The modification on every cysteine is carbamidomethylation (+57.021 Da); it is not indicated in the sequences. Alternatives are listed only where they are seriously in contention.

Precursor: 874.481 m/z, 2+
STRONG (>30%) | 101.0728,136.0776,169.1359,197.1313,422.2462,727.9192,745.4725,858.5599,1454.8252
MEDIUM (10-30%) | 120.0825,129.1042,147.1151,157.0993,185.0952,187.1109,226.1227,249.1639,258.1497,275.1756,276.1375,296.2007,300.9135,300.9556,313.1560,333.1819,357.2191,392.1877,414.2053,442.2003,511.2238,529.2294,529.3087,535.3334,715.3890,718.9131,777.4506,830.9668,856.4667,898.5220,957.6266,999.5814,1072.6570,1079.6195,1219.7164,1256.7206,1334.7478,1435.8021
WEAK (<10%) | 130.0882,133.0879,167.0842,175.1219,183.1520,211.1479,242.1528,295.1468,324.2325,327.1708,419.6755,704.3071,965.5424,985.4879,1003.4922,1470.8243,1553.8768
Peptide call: SPQTDFDVLPLLFQK 99%
Mods: none
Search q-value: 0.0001
Observed mass: 1746.947 Da
Residues the ladder does not order: P10-L11
Labelled peaks:
101.0728	immonium Q
120.0825	immonium F
129.1042	y1-H2O
130.0882	y1-NH3
147.1151	y1
157.0993	a2
167.0842	b2-H2O
185.0952	b2
258.1497	y2-NH3
275.1756	y2
295.1468	b3-H2O
313.1560	b3
324.2325	int. LPL
327.1708	int. PQT
414.2053	b4
422.2462	y3
442.2003	int. PQTD
511.2238	b5-H2O
529.2294	b5
535.3334	y4
745.4725	y6
830.9668	y14++
858.5599	y7
957.6266	y8
985.4879	b9-H2O
1003.4922	b9
1072.6570	y9
1219.7164	y10
1334.7478	y11
1435.8021	y12

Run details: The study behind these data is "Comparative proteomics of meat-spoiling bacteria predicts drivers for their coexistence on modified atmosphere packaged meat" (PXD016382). The sample: material: bacterial cells; medium: meat simulation medium; time: exponential growth phase. Proteins were subjected to digestion with trypsin. Acquisition details: instrument Q Exactive HF-X, fragmentation HCD.